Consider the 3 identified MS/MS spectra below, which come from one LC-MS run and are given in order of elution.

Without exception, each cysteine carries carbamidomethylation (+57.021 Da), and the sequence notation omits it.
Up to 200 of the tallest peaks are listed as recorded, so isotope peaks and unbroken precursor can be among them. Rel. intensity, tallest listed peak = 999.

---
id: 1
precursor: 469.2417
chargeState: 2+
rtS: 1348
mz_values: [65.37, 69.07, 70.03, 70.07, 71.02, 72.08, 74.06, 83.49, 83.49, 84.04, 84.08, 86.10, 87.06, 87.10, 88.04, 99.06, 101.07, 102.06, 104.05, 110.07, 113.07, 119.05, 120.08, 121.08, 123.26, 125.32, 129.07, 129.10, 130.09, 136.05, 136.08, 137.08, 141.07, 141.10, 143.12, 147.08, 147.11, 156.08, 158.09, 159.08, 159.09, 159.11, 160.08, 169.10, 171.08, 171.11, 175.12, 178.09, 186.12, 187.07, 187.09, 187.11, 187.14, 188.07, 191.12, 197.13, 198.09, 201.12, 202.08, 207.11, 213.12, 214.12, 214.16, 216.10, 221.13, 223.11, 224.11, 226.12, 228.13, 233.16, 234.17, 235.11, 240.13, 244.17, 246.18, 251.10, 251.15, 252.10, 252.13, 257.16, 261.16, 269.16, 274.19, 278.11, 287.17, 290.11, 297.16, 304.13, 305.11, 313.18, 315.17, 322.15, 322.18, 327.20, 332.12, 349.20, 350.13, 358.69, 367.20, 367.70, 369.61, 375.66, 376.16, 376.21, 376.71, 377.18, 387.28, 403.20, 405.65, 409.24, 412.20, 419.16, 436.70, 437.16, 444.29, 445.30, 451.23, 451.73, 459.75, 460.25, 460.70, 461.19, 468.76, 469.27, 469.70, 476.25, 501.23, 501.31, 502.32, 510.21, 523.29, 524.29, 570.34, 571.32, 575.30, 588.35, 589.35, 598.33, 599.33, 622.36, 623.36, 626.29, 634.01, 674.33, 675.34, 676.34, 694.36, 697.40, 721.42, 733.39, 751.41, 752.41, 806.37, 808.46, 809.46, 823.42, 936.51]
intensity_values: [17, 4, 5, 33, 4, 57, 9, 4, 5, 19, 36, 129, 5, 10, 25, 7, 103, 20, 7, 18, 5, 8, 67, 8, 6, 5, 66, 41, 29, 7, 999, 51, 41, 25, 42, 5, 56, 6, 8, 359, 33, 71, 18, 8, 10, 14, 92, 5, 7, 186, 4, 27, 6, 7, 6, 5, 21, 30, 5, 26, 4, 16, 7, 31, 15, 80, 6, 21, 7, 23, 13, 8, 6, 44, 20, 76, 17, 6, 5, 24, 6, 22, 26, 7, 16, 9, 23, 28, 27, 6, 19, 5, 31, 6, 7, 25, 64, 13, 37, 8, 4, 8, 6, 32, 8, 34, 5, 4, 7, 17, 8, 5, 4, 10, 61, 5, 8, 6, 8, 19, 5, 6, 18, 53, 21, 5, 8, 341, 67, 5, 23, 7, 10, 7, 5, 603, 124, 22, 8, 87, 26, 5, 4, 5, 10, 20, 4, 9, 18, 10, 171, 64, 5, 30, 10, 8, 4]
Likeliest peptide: DAYSGGIVR
Estimated confidence: 0.99
Molecular formula: C40H64N12O14
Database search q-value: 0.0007
Identified fragments: 175.12 y1 | 274.19 y2 | 387.28 y3 | 444.29 y4 | 501.31 y5 | 588.35 y6 | 751.41 y7 | 376.21 y7^2+ | 187.07 b2 | 350.13 b3 | 437.16 b4 | 158.09 y1-17 | 257.16 y2-17 | 570.34 y6-18 | 571.32 y6-17 | 733.39 y7-18 | 367.20 y7-18^2+ | 332.12 b3-18 | 419.16 b4-18 | 88.04 a1 | 159.08 a2 | 143.12 GI-28 internal | 171.11 GI internal | 202.08 SGG internal | 207.11 AY-28 internal | 223.11 YS-28 internal | 228.13 GGI internal | 235.11 AY internal | 251.10 YS internal | 315.17 SGGI internal | 327.20 GGIV internal | 72.08 immonium V | 86.10 immonium L/I | 136.08 immonium Y | 87.10 immonium L/I M+1 | 137.08 immonium Y M+1 | 160.08 a2 M+1 | 224.11 YS-28 internal M+1 | 252.10 YS internal M+1 | 367.70 y7-18^2+ M+1 | 376.71 y7^2+ M+1 | 445.30 y4 M+1 | 502.32 y5 M+1 | 589.35 y6 M+1 | 752.41 y7 M+1

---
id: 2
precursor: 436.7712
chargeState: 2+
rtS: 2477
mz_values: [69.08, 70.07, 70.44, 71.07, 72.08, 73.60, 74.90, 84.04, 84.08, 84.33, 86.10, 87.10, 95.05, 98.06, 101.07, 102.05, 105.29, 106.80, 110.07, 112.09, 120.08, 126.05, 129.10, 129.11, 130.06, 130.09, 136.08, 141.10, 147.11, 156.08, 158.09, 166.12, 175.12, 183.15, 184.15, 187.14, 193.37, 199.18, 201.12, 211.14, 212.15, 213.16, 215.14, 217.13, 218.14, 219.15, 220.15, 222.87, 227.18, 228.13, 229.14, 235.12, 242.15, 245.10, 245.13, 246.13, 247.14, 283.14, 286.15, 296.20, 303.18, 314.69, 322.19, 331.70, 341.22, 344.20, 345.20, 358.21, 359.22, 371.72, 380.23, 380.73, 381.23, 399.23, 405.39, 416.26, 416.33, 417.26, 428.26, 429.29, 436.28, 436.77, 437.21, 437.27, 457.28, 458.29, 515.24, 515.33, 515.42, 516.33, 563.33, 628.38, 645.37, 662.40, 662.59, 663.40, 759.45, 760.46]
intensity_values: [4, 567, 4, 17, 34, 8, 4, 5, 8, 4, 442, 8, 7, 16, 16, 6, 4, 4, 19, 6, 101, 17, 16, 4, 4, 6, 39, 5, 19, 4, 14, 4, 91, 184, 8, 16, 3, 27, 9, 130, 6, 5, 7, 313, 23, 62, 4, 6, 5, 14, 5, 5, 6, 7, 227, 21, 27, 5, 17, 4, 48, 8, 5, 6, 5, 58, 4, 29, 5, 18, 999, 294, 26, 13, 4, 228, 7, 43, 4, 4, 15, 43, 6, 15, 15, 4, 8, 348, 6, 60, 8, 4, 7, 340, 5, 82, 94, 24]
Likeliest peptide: LPFVLQR
Estimated confidence: 0.99
Molecular formula: C42H69N11O9
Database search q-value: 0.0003
Identified fragments: 175.12 y1 | 303.18 y2 | 416.26 y3 | 515.33 y4 | 662.40 y5 | 331.70 y5^2+ | 759.45 y6 | 380.23 y6^2+ | 211.14 b2 | 358.21 b3 | 457.28 b4 | 158.09 y1-17 | 286.15 y2-17 | 399.23 y3-17 | 645.37 y5-17 | 371.72 y6-17^2+ | 183.15 a2 | 429.29 a4 | 428.26 p-17^2+ | 436.77 p^2+ | 213.16 VL internal | 217.13 PF-28 internal | 219.15 FV-28 internal | 242.15 LQ internal | 245.13 PF internal | 247.14 FV internal | 341.22 VLQ internal | 344.20 PFV internal | 70.07 immonium P | 72.08 immonium V | 84.04 immonium Q-17 | 86.10 immonium L/I | 101.07 immonium Q | 112.09 immonium R-17 | 120.08 immonium F | 129.11 immonium R | 71.07 immonium P M+1 | 87.10 immonium L/I M+1 | 184.15 a2 M+1 | 212.15 b2 M+1 | 218.14 PF-28 internal M+1 | 220.15 FV-28 internal M+1 | 246.13 PF internal M+1 | 345.20 PFV internal M+1 | 359.22 b3 M+1 | 380.73 y6^2+ M+1 | 381.23 y6^2+ M+2 | 417.26 y3 M+1 | 437.27 p^2+ M+1 | 458.29 b4 M+1 | 516.33 y4 M+1 | 663.40 y5 M+1 | 760.46 y6 M+1

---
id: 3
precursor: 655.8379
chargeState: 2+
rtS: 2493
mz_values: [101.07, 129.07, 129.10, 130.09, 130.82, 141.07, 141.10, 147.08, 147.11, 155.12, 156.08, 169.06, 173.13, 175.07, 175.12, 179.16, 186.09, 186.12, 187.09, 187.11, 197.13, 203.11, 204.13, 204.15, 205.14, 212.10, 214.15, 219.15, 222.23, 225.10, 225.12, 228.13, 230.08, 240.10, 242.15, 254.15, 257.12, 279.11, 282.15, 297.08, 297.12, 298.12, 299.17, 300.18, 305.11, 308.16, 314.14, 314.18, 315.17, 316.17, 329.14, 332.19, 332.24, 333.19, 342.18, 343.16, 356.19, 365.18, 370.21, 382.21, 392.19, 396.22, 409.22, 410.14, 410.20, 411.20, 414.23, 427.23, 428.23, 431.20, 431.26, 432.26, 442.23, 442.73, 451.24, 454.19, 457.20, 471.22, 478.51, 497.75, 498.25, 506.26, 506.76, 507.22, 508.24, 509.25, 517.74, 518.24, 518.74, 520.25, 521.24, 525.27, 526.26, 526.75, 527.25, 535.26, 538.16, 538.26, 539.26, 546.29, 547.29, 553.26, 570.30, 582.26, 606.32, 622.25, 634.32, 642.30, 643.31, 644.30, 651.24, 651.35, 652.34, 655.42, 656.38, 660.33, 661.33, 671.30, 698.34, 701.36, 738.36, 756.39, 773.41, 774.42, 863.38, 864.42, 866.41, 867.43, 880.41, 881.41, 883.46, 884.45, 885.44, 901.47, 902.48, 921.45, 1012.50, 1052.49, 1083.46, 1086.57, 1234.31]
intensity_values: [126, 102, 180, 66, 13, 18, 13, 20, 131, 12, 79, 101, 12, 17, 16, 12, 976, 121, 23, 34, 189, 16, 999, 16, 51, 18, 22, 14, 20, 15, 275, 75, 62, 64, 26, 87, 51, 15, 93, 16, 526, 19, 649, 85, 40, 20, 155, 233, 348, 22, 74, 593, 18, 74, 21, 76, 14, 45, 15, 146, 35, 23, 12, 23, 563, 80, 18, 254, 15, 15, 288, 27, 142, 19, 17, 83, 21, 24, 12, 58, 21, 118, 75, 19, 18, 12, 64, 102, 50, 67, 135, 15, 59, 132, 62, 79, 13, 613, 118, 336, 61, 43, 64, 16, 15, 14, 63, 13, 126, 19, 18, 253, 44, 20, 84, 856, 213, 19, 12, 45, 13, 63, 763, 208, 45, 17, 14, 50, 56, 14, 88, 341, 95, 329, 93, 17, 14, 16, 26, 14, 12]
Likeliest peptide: [Gln->pyro-Glu]-QLGQQLNDVQGK
Estimated confidence: 0.99
Molecular formula: C55H91N17O20
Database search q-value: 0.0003
Identified fragments: 147.11 y1 | 204.13 y2 | 332.19 y3 | 431.26 y4 | 546.29 y5 | 660.33 y6 | 773.41 y7 | 901.47 y8 | 451.24 y8^2+ | 225.12 b2 | 282.15 b3 | 410.20 b4 | 538.26 b5 | 651.35 b6 | 880.41 b8 | 129.10 y1-18 | 130.09 y1-17 | 186.12 y2-18 | 187.11 y2-17 | 314.18 y3-18 | 315.17 y3-17 | 414.23 y4-17 | 643.31 y6-17 | 756.39 y7-17 | 883.46 y8-18 | 884.45 y8-17 | 442.23 y8-18^2+ | 1012.50 y9-17 | 506.26 y9-18^2+ | 535.26 y10-17^2+ | 392.19 b4-18 | 520.25 b5-18 | 521.24 b5-17 | 634.32 b6-17 | 863.38 b8-17 | 197.13 a2 | 254.15 a3 | 382.21 a4 | 186.09 GQ internal | 214.15 QL-28 internal | 228.13 LN internal | 230.08 ND internal | 242.15 QL internal | 257.12 QQ internal | 299.17 LGQ internal | 314.14 GQQ internal | 329.14 NDV internal | 343.16 LND internal | 356.19 QLN internal | 370.21 QQL internal | 427.23 LGQQ internal | 457.20 NDVQ internal | 471.22 QLND internal | 101.07 immonium Q | 187.09 GQ internal M+1 | 205.14 y2 M+1 | 300.18 LGQ internal M+1 | 316.17 y3-17 M+1 | 333.19 y3 M+1 | 411.20 b4 M+1 | 428.23 LGQQ internal M+1 | 432.26 y4 M+1 | 442.73 y8-18^2+ M+1 | 506.76 y9-18^2+ M+1 | 539.26 b5 M+1 | 547.29 y5 M+1 | 652.34 b6 M+1 | 661.33 y6 M+1 | 774.42 y7 M+1 | 881.41 b8 M+1 | 902.48 y8 M+1

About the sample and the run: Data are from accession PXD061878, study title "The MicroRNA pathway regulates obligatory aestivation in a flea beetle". Sampled organism(s): Psylliodes chrysocephalus. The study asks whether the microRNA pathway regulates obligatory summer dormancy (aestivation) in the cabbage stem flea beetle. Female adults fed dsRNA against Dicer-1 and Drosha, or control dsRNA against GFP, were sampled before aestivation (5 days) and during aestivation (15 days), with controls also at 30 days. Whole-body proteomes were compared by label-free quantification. Whole bodies of four females pooled, urea/thiourea extraction, chloroform/methanol precipitation, trypsin digestion in RapiGest, C18 StageTip cleanup; nano-LC reversed phase on Q Exactive HF, data-dependent top-10 HCD, label-free quantification in MaxQuant. Sample conditions: material: whole body, adult females (pool of 4). Enzyme: trypsin. How were the ions fragmented? By HCD.